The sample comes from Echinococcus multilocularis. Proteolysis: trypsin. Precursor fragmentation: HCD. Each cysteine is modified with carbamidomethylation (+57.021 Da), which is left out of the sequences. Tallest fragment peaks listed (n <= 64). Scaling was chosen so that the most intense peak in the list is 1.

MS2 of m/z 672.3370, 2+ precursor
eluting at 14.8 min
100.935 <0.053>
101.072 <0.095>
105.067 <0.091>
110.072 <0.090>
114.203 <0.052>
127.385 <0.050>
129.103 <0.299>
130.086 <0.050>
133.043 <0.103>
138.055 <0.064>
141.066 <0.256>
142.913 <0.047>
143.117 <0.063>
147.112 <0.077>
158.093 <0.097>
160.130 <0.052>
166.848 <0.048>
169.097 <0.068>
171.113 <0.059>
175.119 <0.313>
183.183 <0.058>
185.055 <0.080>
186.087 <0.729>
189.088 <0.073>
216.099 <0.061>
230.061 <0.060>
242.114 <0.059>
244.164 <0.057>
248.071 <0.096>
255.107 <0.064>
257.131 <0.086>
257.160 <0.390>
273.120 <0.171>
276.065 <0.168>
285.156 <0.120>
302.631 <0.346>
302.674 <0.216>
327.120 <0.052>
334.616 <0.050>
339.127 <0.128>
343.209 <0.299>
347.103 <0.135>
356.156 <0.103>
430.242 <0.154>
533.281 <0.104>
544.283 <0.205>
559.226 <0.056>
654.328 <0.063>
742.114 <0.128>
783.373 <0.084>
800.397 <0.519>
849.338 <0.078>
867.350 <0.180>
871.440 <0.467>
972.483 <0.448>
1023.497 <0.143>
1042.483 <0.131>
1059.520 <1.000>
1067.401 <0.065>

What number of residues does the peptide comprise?
A total of 14 residues.

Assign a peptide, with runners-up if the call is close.
GGAVSTAQQNSPAR
Match confidence: very strong, 99%
Lower-ranked matches: nothing close

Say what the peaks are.
101.072 (immonium Q), 143.117 (internal AV-28), 158.093 (a3), 169.097 (internal PA), 171.113 (internal AV), 175.119 (y1), 186.087 (b3), 189.088 (internal ST), 257.160 (a4), 285.156 (b4), 343.209 (y3), 430.242 (y4), 654.328 (b8-18), 800.397 (b9), 871.440 (y8), 972.483 (y9), 1042.483 (y10-17), 1059.520 (y10)

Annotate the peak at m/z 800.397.
For m/z 800.397, the assignment is b9: the first 9 residues (GGAVSTAQQ), charge 1+.

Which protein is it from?
Far upstream fuse binding protein (A0A068Y9H3), residues 33 to 46.

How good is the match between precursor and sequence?
The calculated m/z comes out at 672.3367, for an error of +0.4 ppm.